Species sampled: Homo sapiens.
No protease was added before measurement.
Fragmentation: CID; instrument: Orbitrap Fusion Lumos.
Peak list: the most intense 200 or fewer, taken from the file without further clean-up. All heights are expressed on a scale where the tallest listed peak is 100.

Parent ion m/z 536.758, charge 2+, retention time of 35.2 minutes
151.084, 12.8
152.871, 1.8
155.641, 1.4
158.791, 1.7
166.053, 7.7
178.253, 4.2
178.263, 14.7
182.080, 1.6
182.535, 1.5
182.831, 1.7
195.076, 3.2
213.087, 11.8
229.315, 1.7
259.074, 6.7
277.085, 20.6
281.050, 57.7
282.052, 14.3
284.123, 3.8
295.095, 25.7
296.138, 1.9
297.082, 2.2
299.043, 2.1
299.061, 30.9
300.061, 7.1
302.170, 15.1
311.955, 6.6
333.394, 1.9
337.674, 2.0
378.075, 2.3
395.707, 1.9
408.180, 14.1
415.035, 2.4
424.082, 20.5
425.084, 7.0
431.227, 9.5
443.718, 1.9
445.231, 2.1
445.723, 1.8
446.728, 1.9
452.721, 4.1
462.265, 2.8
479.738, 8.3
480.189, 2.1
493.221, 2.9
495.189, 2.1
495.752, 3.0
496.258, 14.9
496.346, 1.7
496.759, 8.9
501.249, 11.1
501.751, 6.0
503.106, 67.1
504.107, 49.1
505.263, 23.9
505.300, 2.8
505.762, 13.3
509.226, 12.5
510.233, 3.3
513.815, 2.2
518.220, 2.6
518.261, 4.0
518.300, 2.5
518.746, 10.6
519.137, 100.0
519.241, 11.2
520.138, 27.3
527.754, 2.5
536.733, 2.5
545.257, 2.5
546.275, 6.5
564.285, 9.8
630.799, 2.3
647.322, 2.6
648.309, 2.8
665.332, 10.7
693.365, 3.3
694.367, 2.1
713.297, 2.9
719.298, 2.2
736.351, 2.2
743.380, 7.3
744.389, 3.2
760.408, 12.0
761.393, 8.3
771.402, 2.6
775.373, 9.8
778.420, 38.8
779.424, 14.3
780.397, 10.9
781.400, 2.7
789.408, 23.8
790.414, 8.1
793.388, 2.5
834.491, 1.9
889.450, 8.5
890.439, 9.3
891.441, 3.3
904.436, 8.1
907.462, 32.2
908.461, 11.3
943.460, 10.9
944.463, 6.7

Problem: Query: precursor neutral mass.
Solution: A neutral mass of 1071.501 Da follows from (m/z − 1.00728) × 2.

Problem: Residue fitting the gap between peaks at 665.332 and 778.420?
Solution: Spacing 113.088 -> leucine or isoleucine (L/I), residue mass 113.084.

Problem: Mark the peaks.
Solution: y_1 = 166.053 | y_2-H2O = 277.085 | y_2 = 295.095 | y_3 = 408.180 | b_8-H2O 2+ = 445.231 | b_8-NH3 2+ = 445.723 | y_4 = 509.226 | y_4 isotope = 510.233 | prec-H2O 2+ = 527.754 | b_5-H2O = 546.275 | b_5 = 564.285 | b_6-H2O = 647.322 | b_6-NH3 = 648.309 | b_6 = 665.332 | y_6 = 736.351 | b_7-H2O = 760.408 | b_7-NH3 = 761.393 | b_7 = 778.420 | b_7 isotope = 779.424 | b_8-H2O = 889.450 | b_8-NH3 = 890.439 | b_8-NH3 isotope = 891.441 | b_8 = 907.462 | b_8 isotope = 908.461

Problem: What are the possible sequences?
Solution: QAHNLTIEM(ox) 99%
Looks chimeric with: APDPTESRSL, charge 2, m/z 536.77; its peaks: b_3 = 284.123 | y_4 = 462.265 | y_7 = 789.408 | y_8 = 904.436